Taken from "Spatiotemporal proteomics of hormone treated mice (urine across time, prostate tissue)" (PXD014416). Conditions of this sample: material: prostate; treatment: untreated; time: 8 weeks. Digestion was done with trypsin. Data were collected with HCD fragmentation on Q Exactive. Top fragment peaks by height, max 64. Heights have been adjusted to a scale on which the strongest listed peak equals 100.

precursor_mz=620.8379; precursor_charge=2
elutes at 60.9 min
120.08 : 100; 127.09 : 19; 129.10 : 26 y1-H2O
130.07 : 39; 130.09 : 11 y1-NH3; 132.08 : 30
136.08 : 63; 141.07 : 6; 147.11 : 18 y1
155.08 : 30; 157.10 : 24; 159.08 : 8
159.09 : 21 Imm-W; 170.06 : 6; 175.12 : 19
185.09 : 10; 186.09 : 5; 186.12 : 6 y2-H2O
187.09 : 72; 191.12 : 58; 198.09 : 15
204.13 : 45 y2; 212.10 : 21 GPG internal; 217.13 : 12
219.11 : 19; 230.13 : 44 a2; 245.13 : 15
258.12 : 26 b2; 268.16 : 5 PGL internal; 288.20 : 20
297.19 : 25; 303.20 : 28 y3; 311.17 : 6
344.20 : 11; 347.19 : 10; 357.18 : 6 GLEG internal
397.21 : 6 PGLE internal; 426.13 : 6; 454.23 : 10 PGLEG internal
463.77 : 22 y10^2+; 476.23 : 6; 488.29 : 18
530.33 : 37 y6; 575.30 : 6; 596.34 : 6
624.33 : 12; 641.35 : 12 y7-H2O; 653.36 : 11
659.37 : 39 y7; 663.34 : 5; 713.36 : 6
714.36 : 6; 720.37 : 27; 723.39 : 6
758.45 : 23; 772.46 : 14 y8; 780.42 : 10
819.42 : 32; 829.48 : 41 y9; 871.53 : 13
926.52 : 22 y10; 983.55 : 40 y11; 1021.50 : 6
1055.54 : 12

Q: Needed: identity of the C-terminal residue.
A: Lysine [K].

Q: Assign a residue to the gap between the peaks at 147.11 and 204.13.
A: The residue mass of glycine (G) is 57.02, which matches the gap of 57.02.

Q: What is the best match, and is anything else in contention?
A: AWGPGLEGGIVGK
Assignment confidence: 99%
Also possible: none found

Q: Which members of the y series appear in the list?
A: y1, y2, y3, y6, y7, y8, y9, y10 and y11.

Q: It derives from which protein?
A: Filamin-A (Flna, Q8BTM8), residues 581 to 593.